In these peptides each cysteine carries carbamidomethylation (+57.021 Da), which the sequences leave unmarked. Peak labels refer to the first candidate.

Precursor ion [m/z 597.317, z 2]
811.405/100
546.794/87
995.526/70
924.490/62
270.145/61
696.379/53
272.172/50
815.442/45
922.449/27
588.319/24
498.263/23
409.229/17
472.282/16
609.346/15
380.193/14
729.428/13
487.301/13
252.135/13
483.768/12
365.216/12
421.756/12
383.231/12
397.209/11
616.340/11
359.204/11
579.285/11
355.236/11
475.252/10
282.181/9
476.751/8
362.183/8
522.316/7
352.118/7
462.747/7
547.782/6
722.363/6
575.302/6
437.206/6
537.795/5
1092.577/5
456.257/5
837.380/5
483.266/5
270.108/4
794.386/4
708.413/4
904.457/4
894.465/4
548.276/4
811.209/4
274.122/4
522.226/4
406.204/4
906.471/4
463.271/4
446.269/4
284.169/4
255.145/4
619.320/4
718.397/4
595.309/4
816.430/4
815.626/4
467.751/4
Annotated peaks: 272.17 y2 +PR, 409.23 y3 +H, 522.32 y4 +L, 609.35 y5 +S, 696.38 y6 +S, 811.41 y7 +D, 406.20 y7^2, 924.49 y8 +L, 462.75 y8^2, 995.53 y9 +A, 1092.58 y10 +P, 546.79 y10^2, 270.15 b3 +TPA, 383.23 b4 +L, 255.15 y2-NH3, 794.39 y7-NH3, 906.47 y8-H2O, 537.80 y10-H2O^2, 252.14 b3-H2O, 365.22 b4-H2O, 904.46 b9-H2O, 355.24 a4, 588.32 p-H2O^2, 282.18 internal PAL, 397.21 internal PALD
Top hit: TPALDSSLHPR - 0.99
Mods: none
Theoretical neutral mass: 1192.6200 Da
Backbone bonds with an ion: 9 of 10
Stretches of unproven order: P10-R11

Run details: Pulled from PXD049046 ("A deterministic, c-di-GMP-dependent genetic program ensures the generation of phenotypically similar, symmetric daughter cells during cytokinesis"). Source species: Myxococcus xanthus. Conditions of this sample: material: cells; treatment: biotin 100 µM and cephalexin 35 µg/ml; time: 4 h; medium: 1% CTT liquid medium; extract: streptavidin enrichment of biotinylated proteins, on-bead tryptic digest. The digesting enzyme was trypsin. The instrument was Orbitrap Exploris 480, and the fragmentation method was HCD.